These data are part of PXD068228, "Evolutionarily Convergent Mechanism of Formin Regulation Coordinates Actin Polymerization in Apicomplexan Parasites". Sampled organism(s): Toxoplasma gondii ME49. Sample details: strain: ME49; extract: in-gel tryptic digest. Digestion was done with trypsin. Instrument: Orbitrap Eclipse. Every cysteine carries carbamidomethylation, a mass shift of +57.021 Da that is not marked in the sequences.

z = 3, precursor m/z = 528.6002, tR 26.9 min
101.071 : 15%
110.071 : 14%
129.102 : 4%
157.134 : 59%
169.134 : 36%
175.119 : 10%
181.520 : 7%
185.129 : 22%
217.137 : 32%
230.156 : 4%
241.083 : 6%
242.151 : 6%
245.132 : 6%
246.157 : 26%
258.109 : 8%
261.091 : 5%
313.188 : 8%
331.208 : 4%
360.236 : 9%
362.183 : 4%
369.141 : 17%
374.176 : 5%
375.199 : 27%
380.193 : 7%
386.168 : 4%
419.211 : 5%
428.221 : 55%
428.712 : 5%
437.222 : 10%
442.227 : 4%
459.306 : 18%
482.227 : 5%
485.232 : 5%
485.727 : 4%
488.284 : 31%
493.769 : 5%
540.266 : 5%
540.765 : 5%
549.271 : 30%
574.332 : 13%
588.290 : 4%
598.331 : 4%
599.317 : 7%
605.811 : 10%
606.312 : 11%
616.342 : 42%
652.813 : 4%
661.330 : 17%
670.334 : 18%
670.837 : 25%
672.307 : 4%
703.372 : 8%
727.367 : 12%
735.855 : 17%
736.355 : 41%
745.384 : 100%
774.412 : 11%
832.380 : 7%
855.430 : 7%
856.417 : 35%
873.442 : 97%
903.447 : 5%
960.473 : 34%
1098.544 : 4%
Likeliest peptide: LMELHGEAEDVGRK
Match probability: 0.99
Modifications: none | Monoisotopic mass: 1582.7773 Da | Error: +0.9 ppm | Share of listed intensity explained: 30% | Backbone bonds with an ion: 11 of 13 | Protein: Small ribosomal subunit protein eS1 (RPS3A, A0A125YZM9) | Protein positions: 228-241 | Species: Toxoplasma gondii | Order not shown by the fragments: G12-K14
Peak labels:
mz,ion
110.071,imm(H)
129.102,y1-H2O
217.137,a2
230.156,y4++
245.132,b2
258.109,internal-GEA
360.236,y3
362.183,internal-ELH-H2O
374.176,b3
380.193,internal-ELH
459.306,y4
540.266,y10-H2O++
540.765,y10-H2O++ iso1
549.271,y10++
574.332,y5
605.811,y11++
606.312,b5-H2O
661.330,y12-H2O++
670.334,y12++
670.837,y12++ iso1
703.372,y6
735.855,y13++
774.412,y7
903.447,y8
960.473,y9
Likely also present: ALQEQLEAR, charge 2, m/z 529.29; its peaks: y1 175.119, b2 185.129, y2 246.157, b3 313.188, y3 375.199, b4 442.227, y4 488.284, y5 616.342, y6 745.384, y7 873.442